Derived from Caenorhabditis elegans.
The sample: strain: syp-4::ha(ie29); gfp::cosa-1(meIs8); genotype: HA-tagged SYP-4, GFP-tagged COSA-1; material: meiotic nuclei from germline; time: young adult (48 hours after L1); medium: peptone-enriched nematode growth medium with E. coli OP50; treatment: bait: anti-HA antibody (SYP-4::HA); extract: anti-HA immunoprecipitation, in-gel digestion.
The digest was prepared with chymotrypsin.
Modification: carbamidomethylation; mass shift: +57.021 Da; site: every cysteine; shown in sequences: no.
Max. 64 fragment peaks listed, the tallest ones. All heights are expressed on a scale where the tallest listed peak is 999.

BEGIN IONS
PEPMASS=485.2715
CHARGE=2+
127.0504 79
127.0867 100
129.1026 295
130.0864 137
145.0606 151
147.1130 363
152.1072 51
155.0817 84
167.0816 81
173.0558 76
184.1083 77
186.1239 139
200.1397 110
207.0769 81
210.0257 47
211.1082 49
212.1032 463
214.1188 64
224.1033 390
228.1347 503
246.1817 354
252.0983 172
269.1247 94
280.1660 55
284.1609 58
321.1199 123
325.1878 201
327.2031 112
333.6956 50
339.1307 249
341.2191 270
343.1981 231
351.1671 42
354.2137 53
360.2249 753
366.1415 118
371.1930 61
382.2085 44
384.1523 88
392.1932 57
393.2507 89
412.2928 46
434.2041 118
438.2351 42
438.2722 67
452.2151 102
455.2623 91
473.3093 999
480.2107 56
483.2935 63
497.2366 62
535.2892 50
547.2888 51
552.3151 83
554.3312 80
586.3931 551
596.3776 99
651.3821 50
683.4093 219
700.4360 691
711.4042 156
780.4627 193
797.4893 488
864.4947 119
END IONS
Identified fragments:
147.1130: y1
246.1817: y2
360.2249: y3
473.3093: y4
586.3931: y5
700.4360: y6
797.4893: y7
173.0558: b2
384.1523: b4
497.2366: b5
129.1026: y1-H2O
130.0864: y1-NH3
343.1981: y3-NH3
683.4093: y6-NH3
780.4627: y7-NH3
252.0983: b3-H2O
366.1415: b4-H2O
480.2107: b5-NH3
145.0606: a2
127.0867: internal GP-CO
155.0817: internal GP
184.1083: internal PN-CO
186.1239: internal NV-CO
200.1397: internal NI-CO
212.1032: internal PN
214.1188: internal NV
228.1347: internal NI
269.1247: internal GPN
325.1878: internal PNI
327.2031: internal INV
341.2191: internal NII
382.2085: internal GPNI
438.2722: internal PNII
455.2623: internal NIIN
552.3151: internal PNIIN
651.3821: internal PNIINV
Possible peptides:
#1 DGPNIINVK [99%]
Modifications: none
Elemental formula: C42H72N12O14
Calculated monoisotopic mass: 968.5291 Da
Error: -0.7 ppm
Explained intensity: 77%
Cleavages seen: 7 of 8
Organism: Caenorhabditis elegans
Peptide ends: one end was not made by the enzyme
Order not fixed by the main ion series: D1-G2